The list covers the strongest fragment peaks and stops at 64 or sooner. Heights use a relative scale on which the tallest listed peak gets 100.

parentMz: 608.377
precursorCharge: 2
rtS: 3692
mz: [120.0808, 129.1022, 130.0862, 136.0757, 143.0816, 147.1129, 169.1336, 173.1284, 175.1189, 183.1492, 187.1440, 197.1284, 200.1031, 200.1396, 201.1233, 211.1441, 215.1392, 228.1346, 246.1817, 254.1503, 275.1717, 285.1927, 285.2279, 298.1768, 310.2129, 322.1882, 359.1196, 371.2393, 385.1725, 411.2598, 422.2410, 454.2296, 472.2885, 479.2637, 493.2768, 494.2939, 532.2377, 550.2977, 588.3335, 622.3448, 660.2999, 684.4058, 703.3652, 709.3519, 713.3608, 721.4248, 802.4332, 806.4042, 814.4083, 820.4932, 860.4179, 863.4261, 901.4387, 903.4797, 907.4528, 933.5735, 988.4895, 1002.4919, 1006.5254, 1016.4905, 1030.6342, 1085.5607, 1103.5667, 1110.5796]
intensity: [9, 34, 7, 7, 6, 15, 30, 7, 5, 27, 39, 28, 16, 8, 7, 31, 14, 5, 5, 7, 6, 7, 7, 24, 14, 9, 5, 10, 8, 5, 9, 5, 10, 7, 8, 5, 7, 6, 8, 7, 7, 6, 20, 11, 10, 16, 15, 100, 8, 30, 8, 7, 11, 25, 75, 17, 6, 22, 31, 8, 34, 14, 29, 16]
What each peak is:
- 147.1129: y1+ +K
- 246.1817: y2+ +V
- 494.2939: y4+ +FT
- 622.3448: y5+ +Q
- 721.4248: y6+ +V
- 820.4932: y7+ +V
- 933.5735: y8+ +L
- 1030.6342: y9+ +P
- 129.1022: y1-H2O+
- 130.0862: y1-NH3+
- 120.0808: imm F
Ranking:
1) GKPLVVQFTVK (90%)
Mods: none; Chemical formula: C58H98N14O14; Calculated mass: 1214.7387 Da; Backbone bonds with an ion: 8 of 10; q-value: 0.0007; Source protein: Calreticulin (g.21893, A0A1B6H4I9); Observed mass: 1214.739 Da
Likely also present: IPVTPSEAFQK/2 at m/z 608.83, with b2+ 211.1441, y2+ 275.1717, b3+ 310.2129, b4+ 411.2598, y3+ 422.2410, y4+ 493.2768, y6+ 709.3519, y7+ 806.4042, y8+ 907.4528, y9+ 1006.5254, y10+ 1103.5667

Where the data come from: Experimental condition: organism: Cuerna striata; material: spermatostyles (pooled from several males); extract: SDS-PAGE gel slice, in-gel tryptic digest; fraction: gel slice 2. Peptides were produced with trypsin as the protease. The instrument was Orbitrap Fusion Lumos.